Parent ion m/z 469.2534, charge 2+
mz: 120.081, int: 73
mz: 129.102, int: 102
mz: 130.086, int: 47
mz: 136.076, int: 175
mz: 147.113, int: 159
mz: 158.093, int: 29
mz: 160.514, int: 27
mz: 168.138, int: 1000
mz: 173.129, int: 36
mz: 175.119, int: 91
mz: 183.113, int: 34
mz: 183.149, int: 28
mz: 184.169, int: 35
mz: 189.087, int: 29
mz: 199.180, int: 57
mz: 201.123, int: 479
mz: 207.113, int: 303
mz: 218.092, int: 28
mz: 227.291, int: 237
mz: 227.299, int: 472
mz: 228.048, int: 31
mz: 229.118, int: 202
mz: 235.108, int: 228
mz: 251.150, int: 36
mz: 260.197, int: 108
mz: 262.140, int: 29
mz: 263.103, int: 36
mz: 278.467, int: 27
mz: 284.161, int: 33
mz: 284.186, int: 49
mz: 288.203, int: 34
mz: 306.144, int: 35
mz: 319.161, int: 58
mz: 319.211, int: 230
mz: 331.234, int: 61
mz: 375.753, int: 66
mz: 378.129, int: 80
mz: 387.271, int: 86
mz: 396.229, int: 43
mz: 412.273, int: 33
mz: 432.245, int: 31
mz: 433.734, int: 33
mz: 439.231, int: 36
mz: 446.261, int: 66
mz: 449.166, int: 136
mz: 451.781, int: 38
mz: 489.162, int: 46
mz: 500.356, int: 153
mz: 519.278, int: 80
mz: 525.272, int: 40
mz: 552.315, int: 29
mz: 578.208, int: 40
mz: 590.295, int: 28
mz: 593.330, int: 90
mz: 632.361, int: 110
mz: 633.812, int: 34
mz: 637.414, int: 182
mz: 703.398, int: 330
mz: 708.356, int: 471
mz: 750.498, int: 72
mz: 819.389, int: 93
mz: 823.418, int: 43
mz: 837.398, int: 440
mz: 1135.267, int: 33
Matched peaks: y1-H2O 129.102, y1-NH3 130.086, Imm-Y 136.076, y1 147.113, a2 207.113, b2 235.108, y2 262.140, b3 306.144, y3 319.161, y4 432.245, y8 2+ 433.734, y5 519.278, y6 632.361, y7 703.398
Interpretation: AYALSLGDK (high)
Calculated mass: 936.4916 Da
Precursor error: +0.6 ppm
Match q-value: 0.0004
Protein: Complement C5 (C5, P01031)
Position in protein: 1192-1200
Species: Homo sapiens
Peptide ends: one end was not made by the enzyme

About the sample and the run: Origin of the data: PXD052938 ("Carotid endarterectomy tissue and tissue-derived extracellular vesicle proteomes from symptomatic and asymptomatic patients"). Material from Homo sapiens was analysed. Enzyme: trypsin. Run on Orbitrap Exploris 480, fragmented with HCD.